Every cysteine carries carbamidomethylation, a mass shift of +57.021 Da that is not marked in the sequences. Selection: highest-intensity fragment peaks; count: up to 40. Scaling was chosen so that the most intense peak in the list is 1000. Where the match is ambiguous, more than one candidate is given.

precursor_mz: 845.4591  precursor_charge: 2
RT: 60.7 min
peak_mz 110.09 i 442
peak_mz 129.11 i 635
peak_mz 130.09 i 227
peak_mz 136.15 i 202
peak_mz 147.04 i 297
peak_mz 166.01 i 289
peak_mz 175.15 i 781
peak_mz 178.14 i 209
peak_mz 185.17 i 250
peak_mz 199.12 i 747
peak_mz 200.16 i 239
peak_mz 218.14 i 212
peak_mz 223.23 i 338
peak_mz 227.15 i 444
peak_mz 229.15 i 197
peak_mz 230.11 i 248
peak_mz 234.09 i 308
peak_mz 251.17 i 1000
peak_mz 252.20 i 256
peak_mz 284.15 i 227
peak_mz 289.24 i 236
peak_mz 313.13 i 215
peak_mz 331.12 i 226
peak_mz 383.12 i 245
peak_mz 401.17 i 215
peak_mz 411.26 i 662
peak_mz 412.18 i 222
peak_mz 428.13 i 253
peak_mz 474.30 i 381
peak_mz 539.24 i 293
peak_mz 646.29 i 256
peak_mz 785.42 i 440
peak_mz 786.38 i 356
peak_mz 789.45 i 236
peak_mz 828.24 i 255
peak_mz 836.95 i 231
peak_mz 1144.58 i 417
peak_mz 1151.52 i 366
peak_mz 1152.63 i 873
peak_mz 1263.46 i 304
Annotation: 175.15 -> y1 +R, 785.42 -> y7, 1151.52 -> y11, 251.17 -> b2 +LH, 411.26 -> b3 +C, 539.24 -> b4 +Q, 223.23 -> a2, 383.12 -> a3, 110.09 -> H immonium, 412.18 -> b3 iso1
Top candidate: LHCQPLGVPTVEALR
Est. probability: 90%
Not ruled out: nothing close
Mods: only the fixed ones; Elemental formula: C74H124N22O21S; Theoretical neutral mass: 1688.9032 Da; Precursor mass error: +0.3 ppm; Explained intensity: 34%; Bonds covered: 5 of 14; Precursor neutral mass: 1688.904 Da

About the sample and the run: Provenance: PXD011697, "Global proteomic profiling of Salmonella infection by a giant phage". Sample species: Salmonella phage SPN3US. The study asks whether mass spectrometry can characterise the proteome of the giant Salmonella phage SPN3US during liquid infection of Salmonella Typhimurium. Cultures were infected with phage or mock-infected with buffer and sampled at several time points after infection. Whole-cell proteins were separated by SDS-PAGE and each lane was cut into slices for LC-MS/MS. Proteins were cut into peptides with trypsin. For these measurements the instrument was Orbitrap Fusion Lumos. Expect fragment mass errors of up to 0.5 m/z.